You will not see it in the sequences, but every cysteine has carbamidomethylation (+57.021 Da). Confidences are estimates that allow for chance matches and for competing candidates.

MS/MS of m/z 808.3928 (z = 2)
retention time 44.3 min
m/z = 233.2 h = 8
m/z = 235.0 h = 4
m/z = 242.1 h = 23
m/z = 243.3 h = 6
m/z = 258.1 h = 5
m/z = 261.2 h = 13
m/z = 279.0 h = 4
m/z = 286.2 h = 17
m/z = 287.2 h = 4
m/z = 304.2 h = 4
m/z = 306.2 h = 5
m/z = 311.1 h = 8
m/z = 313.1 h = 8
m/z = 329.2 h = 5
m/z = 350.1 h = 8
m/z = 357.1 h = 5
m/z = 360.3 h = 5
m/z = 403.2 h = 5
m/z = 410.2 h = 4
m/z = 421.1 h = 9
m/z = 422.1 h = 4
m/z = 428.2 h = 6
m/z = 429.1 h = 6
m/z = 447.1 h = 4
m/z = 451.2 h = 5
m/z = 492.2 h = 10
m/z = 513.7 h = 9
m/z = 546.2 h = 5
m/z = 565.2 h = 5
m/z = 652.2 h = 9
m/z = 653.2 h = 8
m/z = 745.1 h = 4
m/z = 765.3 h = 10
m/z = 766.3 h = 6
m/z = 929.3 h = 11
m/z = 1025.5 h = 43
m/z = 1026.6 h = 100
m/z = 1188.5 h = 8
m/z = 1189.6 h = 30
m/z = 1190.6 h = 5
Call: AVAADYPYLSNFER
How sure: 0.80
Close rivals: AAVADYPYLSNFER (confidence 0.10)
Measured neutral mass: 1614.771 Da
Peak identities under the best match: 304.2 (y(2)), 451.2 (y(3)), 565.2 (y(4)), 652.2 (y(5)), 765.3 (y(6)), 1025.5 (y(8)), 513.7 (y(8)^2), 1188.5 (y(9)), 242.1 (b(3)), 313.1 (b(4)), 428.2 (b(5)), 286.2 (y(2)-H2O), 410.2 (b(5)-H2O)

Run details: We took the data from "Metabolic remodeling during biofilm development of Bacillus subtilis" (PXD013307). Sample from Bacillus subtilis subsp. subtilis NCIB 3610 = ATCC 6051 = DSM 10. Sample details: strain: NCIB 3610; material: pellicle biofilm cells; time: 32 h. Proteins were digested with trypsin. For these spectra the fragmentation method was HCD. Fragment tolerance: 0.5 m/z.